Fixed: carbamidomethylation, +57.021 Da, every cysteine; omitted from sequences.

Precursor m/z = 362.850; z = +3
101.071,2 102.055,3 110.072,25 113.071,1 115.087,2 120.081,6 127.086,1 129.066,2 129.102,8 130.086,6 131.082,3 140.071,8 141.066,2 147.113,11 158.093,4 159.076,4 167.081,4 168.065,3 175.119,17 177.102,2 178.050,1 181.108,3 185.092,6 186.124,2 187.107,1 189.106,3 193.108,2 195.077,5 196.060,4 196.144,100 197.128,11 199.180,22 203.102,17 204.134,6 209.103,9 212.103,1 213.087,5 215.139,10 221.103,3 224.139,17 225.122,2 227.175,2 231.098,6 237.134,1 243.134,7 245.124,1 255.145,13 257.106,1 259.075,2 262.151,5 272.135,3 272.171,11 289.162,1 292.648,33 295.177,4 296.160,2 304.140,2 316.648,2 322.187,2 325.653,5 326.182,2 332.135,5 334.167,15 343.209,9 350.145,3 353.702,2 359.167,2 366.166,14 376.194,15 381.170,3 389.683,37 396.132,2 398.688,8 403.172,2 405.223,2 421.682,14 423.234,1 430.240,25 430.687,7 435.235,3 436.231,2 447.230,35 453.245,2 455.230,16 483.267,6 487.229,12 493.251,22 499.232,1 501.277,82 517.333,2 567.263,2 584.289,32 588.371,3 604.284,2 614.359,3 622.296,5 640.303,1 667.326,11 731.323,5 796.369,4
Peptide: LLEM(ox)HANSR
Assignment confidence: 99%
Other contenders: n/a
Modifications: oxidation on M4
Molecular formula: C44H75N15O15S
Bond coverage: 8 of 8
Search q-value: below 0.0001
Observed mass: 1085.528 Da
Fragment matches: y4 at 447.230, y5++ at 292.648, y5 at 584.289, H immonium at 110.072, a2 at 199.180, y1 at 175.119, y8-CH4SO++ at 455.230, y6-CH4SO++ at 334.167, y3 at 376.194, y7-H2O++ at 421.682, y6++ at 366.166, y8++ at 487.229, y6-CH4SO at 667.326, y7-CH4SO++ at 398.688, y7++ at 430.687, y2 at 262.151, b5-H2O at 622.296, y6 at 731.323, y1-NH3 at 158.093, y7-CH4SO at 796.369, E immonium at 102.055, b2 at 227.175, y5-NH3 at 567.263, y3-NH3 at 359.167, y2-NH3 at 245.124

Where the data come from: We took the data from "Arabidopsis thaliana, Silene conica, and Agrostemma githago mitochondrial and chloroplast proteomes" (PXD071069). The study asks how loss of mitochondrial tRNA and ribosomal protein genes has reshaped the mitochondrial translation machinery, by comparing proteomes of purified mitochondria, purified chloroplasts and total leaf tissue across flowering plants with different mitochondrial gene content. Two biological replicates were taken per species and sample type. This subset holds the Arabidopsis thaliana purified chloroplast replicates. Sample details: organism: Arabidopsis thaliana; strain: Col-0; material: purified chloroplasts from rosette leaves; time: about 9 weeks after sowing; medium: potting mix, short day (10 h light); extract: PreOmics iST lysis, S-trap tryptic digest. Protein cleavage by trypsin. MS instrument: Q Exactive HF | fragmentation: HCD.